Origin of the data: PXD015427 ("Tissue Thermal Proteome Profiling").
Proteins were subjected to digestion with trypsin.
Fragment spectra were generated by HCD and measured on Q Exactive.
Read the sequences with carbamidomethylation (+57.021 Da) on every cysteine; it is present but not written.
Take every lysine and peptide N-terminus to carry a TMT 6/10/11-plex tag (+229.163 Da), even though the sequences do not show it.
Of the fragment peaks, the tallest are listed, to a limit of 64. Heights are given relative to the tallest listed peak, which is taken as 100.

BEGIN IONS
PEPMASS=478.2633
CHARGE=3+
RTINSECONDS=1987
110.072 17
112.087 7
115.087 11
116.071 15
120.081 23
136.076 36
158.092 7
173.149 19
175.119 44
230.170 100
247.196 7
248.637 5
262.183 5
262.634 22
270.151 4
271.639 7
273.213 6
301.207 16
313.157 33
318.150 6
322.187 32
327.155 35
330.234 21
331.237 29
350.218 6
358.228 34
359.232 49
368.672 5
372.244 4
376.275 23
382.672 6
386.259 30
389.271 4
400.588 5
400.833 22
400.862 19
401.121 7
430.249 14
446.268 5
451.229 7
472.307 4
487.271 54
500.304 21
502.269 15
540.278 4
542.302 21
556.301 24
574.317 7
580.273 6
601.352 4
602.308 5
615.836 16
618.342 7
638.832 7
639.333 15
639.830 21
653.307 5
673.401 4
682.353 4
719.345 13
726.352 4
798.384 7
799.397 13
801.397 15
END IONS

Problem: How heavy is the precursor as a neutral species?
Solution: Subtract 1.00728 from the m/z and multiply the result by 3: 1431.768 Da.

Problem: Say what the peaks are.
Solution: {"175.12": "y1 +R", "322.19": "y2 +F", "451.23": "y3 +E", "580.27": "y4 +E", "502.27": "y8^2", "301.21": "b1 +A", "430.25": "b2 +E", "487.27": "b3 +G", "556.30": "b8^2", "158.09": "y1-NH3", "719.35": "y5-NH3", "273.21": "a1", "112.09": "R-NH3 immonium", "120.08": "F immonium", "230.17": "whole tag"}

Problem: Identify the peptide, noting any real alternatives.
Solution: AEGPLREEFR
Assignment confidence: 99%

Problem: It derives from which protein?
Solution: Receptor tyrosine kinase-like orphan receptor 2 (Ror2, A0ABK0M2Z2), residues 520 to 529.